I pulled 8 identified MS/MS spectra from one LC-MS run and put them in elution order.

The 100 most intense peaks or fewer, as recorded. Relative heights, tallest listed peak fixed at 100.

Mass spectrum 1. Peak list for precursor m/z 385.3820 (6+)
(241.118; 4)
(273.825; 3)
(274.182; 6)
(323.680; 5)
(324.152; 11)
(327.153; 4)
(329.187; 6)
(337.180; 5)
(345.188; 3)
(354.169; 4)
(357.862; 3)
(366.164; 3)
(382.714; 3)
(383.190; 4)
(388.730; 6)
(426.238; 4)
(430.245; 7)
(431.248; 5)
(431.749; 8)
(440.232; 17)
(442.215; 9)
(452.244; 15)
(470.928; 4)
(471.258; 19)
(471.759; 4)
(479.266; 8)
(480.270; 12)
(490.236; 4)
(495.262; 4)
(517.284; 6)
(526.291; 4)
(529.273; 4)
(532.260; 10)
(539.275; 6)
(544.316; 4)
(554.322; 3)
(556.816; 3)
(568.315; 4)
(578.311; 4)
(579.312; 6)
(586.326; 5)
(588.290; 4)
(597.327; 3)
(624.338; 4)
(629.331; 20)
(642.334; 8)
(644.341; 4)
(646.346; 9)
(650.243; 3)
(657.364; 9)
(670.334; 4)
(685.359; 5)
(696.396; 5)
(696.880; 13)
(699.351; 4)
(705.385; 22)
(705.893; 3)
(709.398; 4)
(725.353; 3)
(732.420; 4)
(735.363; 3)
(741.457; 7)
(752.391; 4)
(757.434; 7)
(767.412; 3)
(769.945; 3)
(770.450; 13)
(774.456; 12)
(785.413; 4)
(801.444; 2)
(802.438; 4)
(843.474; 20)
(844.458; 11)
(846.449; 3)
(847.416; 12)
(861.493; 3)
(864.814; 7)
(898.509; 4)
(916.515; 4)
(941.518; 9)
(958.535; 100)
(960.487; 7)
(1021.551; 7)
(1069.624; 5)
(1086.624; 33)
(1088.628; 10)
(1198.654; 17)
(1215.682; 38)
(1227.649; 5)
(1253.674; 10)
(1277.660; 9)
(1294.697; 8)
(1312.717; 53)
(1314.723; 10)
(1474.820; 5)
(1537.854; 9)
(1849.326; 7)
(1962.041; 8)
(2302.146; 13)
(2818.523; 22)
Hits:
* KAKEPSEKPPEKPSKSERVR | 99%
Theoretical neutral mass: 2306.2706 Da | Cleavages seen: 11 of 19
Fragment ions: y8+ 958.535; y11+ 1312.717; y10+ 1215.682; y9+ 1086.624; y12++ 705.385; y7-H2O+ 843.474; y5-NH3+ 629.331; y8-NH3++ 471.258; b4-NH3+ 440.232; y10-NH3+ 1198.654; internal EKPP 452.244; y12-NH3++ 696.880; y6+ 774.456; y7-NH3+ 844.458; internal PPE 324.152; y5+ 646.346; y8-NH3+ 941.518; y13+ 1537.854; y17-H2O+ 1962.041; y11-H2O+ 1294.697; y6-NH3+ 757.434; internal PSEKP 539.275; y2+ 274.182; y9-NH3+ 1069.624; internal PSKSER 685.359; y12-H2O++ 696.396; y5++ 323.680; b8+ 898.509; b6-NH3+ 624.338; y8-NH3++ M+1 471.759; b7-H2O+ 752.391; y7+ 861.493; y12++ M+1 705.893; b14++ 767.412; b5+ 554.322

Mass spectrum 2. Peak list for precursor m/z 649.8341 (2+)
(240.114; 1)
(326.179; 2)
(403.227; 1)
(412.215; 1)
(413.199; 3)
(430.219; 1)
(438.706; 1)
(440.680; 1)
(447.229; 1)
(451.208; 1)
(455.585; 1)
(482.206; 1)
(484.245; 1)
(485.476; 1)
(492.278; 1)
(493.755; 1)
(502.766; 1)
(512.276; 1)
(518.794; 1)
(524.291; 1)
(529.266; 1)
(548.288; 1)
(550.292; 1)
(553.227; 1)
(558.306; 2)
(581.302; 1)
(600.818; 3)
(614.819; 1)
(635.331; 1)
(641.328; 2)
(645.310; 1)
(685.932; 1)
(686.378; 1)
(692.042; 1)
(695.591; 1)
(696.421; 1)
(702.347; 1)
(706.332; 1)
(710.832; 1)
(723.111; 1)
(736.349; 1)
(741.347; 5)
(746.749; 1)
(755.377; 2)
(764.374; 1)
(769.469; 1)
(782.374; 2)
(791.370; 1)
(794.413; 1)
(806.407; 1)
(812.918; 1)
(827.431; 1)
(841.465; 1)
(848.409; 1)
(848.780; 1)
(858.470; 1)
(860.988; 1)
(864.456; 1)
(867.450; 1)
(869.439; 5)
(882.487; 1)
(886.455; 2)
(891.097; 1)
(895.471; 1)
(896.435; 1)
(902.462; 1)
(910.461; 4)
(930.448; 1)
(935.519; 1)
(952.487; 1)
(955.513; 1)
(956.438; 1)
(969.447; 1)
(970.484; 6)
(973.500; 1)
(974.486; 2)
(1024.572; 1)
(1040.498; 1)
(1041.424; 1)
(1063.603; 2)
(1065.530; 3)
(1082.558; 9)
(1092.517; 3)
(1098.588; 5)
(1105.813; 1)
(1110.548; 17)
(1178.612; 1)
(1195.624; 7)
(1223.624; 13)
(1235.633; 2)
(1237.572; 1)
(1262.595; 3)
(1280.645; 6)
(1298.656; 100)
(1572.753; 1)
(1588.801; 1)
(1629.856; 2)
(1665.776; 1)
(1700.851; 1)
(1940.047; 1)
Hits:
* AEKTKEQASHLG | 99%
Theoretical neutral mass: 1297.6626 Da | Cleavages seen: 9 of 11
Fragment ions: parent+ 1298.656; b10+ 1110.548; b11+ 1223.624; a10+ 1082.558; a11+ 1195.624; y9+ 970.484; y8+ 869.439; y7+ 741.347; y10+ 1098.588; b10-H2O+ 1092.517; parent-NH3++ 641.328; y3+ 326.179; b8+ 886.455; b4+ 430.219; b4-H2O+ 412.215; b9+ 973.500; y5+ 484.245; a8+ 858.470; y9-H2O+ 952.487

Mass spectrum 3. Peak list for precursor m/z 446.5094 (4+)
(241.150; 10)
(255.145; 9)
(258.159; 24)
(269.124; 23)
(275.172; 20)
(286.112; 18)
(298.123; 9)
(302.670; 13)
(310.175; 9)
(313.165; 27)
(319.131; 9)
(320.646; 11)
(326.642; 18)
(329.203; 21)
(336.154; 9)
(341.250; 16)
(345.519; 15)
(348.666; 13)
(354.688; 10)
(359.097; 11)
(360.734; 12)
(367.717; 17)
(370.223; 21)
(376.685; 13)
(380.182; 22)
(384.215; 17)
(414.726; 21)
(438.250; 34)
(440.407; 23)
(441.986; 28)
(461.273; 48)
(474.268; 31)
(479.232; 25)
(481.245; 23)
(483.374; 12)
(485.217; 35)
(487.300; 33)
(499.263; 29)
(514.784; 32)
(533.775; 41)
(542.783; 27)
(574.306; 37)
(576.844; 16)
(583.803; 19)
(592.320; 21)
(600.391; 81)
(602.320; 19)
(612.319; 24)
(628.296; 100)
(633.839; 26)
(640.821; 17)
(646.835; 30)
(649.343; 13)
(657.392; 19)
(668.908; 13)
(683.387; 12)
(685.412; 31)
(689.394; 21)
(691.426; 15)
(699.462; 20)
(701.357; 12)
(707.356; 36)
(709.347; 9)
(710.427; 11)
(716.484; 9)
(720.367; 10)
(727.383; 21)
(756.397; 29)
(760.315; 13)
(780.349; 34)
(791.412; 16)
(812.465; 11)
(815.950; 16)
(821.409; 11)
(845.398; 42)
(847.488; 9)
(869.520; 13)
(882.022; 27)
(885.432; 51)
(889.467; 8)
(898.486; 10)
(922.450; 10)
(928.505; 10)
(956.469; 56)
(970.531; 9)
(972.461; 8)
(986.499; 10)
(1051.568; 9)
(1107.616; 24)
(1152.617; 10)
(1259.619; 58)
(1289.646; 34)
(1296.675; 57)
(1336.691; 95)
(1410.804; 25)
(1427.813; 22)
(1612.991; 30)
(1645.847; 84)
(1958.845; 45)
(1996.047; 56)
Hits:
* RTPGSEKEAKVILVKQ | 99%
Theoretical neutral mass: 1782.0363 Da | Cleavages seen: 10 of 15
Fragment ions: b6+ 628.296; y5+ 600.391; b12+ 1296.675; b9+ 956.469; b8+ 885.432; b10-H2O++ 533.775; y4+ 487.300; b7+ 756.397; b5+ 499.263; b10++ 542.783; y13-H2O+ 1410.804; b2+ 258.159; b5-H2O+ 481.245; b11++ 592.320; y6+ 699.462; y2+ 275.172; b11-NH3++ 583.803; internal KVI 341.250

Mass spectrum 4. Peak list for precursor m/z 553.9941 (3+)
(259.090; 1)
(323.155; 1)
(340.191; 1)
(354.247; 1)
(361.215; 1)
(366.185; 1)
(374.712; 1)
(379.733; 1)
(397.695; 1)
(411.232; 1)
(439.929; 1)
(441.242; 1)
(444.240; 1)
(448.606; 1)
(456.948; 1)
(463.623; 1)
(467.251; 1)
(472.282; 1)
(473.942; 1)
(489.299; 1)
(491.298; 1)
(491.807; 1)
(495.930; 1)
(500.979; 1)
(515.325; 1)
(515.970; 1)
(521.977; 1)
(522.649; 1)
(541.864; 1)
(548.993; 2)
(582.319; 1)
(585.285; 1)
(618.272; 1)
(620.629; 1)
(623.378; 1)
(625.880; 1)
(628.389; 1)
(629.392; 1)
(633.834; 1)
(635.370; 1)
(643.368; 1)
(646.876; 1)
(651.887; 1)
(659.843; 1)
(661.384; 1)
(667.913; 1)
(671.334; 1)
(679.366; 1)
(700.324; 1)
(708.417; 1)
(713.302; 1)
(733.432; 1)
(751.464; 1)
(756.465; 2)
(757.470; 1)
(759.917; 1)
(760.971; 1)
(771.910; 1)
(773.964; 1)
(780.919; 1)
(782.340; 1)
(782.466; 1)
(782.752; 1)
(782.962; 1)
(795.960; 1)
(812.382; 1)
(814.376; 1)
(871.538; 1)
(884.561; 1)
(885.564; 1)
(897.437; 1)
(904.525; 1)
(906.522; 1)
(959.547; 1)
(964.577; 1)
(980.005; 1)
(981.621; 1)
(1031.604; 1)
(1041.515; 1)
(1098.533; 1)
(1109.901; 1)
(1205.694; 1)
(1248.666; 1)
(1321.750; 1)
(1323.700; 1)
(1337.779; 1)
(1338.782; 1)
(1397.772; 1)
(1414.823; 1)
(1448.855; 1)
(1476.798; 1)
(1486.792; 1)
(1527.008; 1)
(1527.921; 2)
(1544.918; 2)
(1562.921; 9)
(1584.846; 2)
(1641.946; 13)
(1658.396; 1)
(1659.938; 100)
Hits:
* PPKSPATPKQLRLIN | 90%
Theoretical neutral mass: 1658.9832 Da | Cleavages seen: 11 of 14
Fragment ions: y14+ 1562.921; b14+ 1527.921; y14-H2O+ 1544.918; y6+ 756.465; b7+ 679.366; y13-NH3+ 1448.855; y12+ 1337.779; y8+ 981.621; y7+ 884.561; b13-NH3+ 1397.772; y11++ 625.880; y5+ 628.389; y12+ M+1 1338.782; y4+ 515.325; y6+ M+1 757.470; y8++ 491.298; y13++ 733.432; b9+ 904.525; b13+ 1414.823; b5-H2O+ 489.299; b7++ 340.191; y5+ M+1 629.392; b7-H2O+ 661.384; y7+ M+1 885.564; y8-NH3+ 964.577; b9-NH3++ 444.240

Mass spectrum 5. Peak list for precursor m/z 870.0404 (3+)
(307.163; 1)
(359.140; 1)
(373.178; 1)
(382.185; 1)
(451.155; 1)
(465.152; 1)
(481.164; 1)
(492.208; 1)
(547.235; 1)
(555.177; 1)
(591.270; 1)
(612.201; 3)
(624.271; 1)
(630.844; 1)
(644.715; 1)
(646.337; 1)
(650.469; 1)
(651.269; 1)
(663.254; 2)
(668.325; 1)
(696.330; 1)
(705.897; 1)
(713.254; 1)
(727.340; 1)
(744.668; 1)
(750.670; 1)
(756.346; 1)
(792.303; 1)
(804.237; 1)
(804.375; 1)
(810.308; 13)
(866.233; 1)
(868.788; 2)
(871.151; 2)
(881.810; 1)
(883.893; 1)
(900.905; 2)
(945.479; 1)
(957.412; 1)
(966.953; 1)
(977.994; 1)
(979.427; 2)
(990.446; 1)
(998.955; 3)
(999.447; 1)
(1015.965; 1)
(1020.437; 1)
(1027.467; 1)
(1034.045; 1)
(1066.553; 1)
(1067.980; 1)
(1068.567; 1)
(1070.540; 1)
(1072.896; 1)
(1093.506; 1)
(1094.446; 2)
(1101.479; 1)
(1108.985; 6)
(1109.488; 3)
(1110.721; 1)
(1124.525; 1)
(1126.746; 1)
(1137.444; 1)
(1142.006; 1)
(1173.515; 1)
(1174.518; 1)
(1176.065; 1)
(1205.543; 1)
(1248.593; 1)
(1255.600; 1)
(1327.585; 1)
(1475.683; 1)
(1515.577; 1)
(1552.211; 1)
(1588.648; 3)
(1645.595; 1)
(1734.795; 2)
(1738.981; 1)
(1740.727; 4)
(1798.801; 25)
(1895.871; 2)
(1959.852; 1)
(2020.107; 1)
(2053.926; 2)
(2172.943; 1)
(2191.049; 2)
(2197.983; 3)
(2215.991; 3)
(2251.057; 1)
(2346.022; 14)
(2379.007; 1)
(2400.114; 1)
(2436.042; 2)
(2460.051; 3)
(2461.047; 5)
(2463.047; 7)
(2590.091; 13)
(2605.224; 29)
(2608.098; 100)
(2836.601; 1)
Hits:
* GDGNHTLFHNPHM[+15.9949]NPLPTGYEDE | 90%
Theoretical neutral mass: 2607.1085 Da | Cleavages seen: 15 of 22
Fragment ions: parent+ 2608.098; b16+ 1798.801; b21+ 2346.022; y7+ 810.308; b20++ 1108.985; y5+ 612.201; b20++ M+1 1109.488; b14+ 1588.648; b18++ 998.955; b16-CH4SO+ 1734.795; b19+ 2053.926; y21+ 2436.042; b17+ 1895.871; internal PTGYED 663.254; b9+ 979.427; y7-H2O+ 792.303; b19++ 1027.467; y4+ 555.177; y6+ 713.254; y15++ 883.893; b18++ M+1 999.447; b18-NH3++ 990.446; b12+ 1327.585; b10++ 547.235; y20+ 2379.007; y9+ 1020.437; b10+ 1093.506; b21++ 1173.515; b5+ 481.164; y13+ 1515.577; internal M[+15.9949]NP 359.140; internal GYED 465.152; y16++ 957.412

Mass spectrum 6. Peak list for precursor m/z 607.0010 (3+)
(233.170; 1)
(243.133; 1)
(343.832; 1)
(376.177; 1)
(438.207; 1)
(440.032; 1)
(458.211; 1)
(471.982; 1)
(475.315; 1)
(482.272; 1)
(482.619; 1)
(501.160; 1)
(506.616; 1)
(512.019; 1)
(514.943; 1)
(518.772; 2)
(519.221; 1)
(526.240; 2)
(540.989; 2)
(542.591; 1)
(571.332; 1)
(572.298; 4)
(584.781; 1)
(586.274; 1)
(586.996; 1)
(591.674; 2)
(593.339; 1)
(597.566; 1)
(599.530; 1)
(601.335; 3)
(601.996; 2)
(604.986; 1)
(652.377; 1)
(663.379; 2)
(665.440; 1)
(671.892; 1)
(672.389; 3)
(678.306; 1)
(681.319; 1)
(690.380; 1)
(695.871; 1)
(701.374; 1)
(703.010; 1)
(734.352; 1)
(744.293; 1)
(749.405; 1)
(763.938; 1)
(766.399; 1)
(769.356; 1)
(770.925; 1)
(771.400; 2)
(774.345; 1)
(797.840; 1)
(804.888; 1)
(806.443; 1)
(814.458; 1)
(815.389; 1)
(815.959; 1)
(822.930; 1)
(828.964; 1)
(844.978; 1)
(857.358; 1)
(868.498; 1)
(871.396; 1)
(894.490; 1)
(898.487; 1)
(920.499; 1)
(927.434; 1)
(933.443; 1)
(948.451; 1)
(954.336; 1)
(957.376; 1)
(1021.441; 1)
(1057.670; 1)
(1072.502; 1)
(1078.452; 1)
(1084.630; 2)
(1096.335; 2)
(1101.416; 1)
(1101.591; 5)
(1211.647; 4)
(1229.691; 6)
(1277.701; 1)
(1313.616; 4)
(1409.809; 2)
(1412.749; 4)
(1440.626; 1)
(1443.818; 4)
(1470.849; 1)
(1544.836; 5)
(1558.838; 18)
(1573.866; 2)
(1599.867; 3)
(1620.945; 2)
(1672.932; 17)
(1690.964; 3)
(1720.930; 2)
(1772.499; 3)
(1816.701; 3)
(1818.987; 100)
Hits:
* FLDTIKSNLDRALGKQ | 90%
Theoretical neutral mass: 1817.9999 Da | Cleavages seen: 7 of 15
Fragment ions: parent+ 1818.987; y14+ 1558.838; b15+ 1672.932; y11+ 1229.691; y10+ 1101.591; b14+ 1544.836; y13+ 1443.818; b5-H2O+ 572.298; parent-NH3+++ 601.335; y12-NH3++ 663.379; y14-NH3++ 771.400; b3+ 376.177; b6-NH3+ 701.374; y14-H2O++ 770.925; y12++ 671.892

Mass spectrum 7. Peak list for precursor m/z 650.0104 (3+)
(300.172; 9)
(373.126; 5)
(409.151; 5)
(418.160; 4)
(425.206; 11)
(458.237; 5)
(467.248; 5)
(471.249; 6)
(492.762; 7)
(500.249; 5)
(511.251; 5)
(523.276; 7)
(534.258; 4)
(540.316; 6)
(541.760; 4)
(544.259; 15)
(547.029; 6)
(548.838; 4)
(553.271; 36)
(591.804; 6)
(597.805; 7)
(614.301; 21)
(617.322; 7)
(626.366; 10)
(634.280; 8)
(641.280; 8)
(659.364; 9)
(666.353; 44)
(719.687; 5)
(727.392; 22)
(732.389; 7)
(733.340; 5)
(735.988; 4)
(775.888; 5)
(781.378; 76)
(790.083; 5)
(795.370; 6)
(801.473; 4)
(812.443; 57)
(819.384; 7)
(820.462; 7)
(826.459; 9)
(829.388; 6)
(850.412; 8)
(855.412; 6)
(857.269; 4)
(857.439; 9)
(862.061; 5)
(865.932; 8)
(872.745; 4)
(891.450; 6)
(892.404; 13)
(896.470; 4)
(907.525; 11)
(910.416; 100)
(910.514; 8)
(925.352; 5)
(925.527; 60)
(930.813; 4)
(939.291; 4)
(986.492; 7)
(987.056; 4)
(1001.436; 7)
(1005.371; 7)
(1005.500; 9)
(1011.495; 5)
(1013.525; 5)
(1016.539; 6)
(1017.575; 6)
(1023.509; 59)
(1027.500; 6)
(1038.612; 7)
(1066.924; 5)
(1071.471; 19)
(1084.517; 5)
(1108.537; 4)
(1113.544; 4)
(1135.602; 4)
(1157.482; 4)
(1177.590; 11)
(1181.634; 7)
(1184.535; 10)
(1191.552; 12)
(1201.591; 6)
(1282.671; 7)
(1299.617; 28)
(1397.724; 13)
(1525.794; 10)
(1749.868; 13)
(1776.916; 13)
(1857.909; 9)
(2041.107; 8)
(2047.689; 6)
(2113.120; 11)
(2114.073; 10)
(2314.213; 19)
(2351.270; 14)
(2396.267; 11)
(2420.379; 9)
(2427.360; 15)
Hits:
* VVLKDAEGILEDLQSYR | 99%
Theoretical neutral mass: 1947.0313 Da | Cleavages seen: 9 of 16
Fragment ions: y7+ 910.416; y6+ 781.378; b9+ 925.527; y8+ 1023.509; b8+ 812.443; y5+ 666.353; y4+ 553.271; y15+ 1749.868; y7-H2O+ 892.404; y3+ 425.206; b9-H2O+ 907.525; b6+ 626.366; y8-H2O+ 1005.500; b12+ 1282.671; b10+ 1038.612; internal DAEG 373.126

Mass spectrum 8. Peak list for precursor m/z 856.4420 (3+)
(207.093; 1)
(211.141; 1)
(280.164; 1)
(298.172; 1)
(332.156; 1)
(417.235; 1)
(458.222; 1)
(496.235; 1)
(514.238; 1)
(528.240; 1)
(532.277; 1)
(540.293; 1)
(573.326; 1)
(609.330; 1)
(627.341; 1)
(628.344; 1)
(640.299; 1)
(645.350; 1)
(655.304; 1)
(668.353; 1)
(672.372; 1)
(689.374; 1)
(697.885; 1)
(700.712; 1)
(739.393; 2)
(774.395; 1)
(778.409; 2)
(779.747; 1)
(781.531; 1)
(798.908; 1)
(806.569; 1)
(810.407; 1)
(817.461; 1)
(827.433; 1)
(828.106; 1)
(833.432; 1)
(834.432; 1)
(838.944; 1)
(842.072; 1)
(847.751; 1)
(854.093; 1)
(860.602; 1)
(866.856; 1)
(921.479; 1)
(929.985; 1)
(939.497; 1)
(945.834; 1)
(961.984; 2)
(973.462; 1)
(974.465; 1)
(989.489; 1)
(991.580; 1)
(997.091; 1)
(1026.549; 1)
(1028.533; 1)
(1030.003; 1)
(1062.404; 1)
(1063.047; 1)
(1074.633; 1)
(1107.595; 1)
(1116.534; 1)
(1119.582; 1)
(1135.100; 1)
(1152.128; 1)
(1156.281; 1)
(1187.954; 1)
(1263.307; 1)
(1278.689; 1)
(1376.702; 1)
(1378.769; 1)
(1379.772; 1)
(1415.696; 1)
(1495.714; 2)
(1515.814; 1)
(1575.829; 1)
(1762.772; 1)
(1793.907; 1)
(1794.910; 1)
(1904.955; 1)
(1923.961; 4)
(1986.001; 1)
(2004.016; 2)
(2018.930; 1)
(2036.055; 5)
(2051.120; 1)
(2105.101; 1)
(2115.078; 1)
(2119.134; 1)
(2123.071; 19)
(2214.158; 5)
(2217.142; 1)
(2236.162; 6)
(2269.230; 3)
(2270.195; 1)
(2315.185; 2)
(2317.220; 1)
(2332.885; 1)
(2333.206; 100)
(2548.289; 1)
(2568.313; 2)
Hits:
* SFPISLEQAVTDAAM[+15.9949]ATKTLEKVT | 90%
Theoretical neutral mass: 2566.3200 Da | Cleavages seen: 8 of 23
Fragment ions: y22+ 2333.206; y20+ 2123.071; y21+ 2236.162; y19+ 2036.055; y22-CH4SO+ 2269.230; y22-H2O+ 2315.185; y22+++ 778.409; y18++ 961.984; internal PISLE 540.293; b3+ 332.156; y18-H2O+ 1904.955; y10-H2O+ 1119.582; y17+ M+1 1794.910; internal PISLEQ 668.353; b6-H2O+ 627.341; b6+ 645.350; internal PIS 298.172; y16++ 833.432; b7+ 774.395; y20-H2O+ 2105.101; internal SLEQ 458.222; y13-H2O+ 1376.702; b5+ 532.277; b6-H2O+ M+1 628.344; y17+ 1793.907; y18-CH4SO++ 929.985; y6-H2O+ 672.372; y23+++ 827.433; internal PIS-H2O 280.164; internal PI 211.141

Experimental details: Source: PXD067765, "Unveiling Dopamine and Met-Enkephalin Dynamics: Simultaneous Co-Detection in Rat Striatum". Material from Rattus norvegicus was analysed. Conditions of this sample: material: striatal slice releasate; extract: C18 microbead capture. No enzymatic digestion preceded the measurement of these peptides. These spectra were measured on timsTOF Pro 2.